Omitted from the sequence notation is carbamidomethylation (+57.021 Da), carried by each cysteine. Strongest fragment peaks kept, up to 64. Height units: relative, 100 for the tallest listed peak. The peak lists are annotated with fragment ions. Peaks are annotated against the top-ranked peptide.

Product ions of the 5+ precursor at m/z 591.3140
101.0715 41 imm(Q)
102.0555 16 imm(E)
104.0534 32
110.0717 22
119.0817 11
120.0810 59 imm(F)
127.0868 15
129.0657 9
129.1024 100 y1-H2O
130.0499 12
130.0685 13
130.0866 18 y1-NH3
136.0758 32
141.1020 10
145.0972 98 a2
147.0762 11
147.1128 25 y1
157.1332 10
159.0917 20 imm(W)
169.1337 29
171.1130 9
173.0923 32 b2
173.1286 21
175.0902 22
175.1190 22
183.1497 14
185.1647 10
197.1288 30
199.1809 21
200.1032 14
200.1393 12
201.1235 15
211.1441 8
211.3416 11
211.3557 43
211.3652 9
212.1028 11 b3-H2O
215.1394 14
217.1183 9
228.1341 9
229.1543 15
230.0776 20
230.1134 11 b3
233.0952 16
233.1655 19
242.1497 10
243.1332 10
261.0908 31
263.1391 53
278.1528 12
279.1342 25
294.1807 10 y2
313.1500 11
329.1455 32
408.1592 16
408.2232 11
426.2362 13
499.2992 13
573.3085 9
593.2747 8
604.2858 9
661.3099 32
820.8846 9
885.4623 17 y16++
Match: TAGSTAKPVQEISEAGGRWTIKTTSTFK, probability 0.60
Neutral mass: 2951.534 Da

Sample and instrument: Biological source: Macrostomum lignano. Footprint, tail tissue or PNA pull-down proteins reduced (DTT), alkylated (iodoacetamide), digested with trypsin, chymotrypsin, V8, LysC or LysN, ZipTip C18 cleanup; nano-HPLC C18 column coupled to Q Exactive. Sample conditions: strain: DV1. Cleavage enzyme: trypsin. The peptide ions were fragmented by HCD; the mass spectrometer was Q Exactive.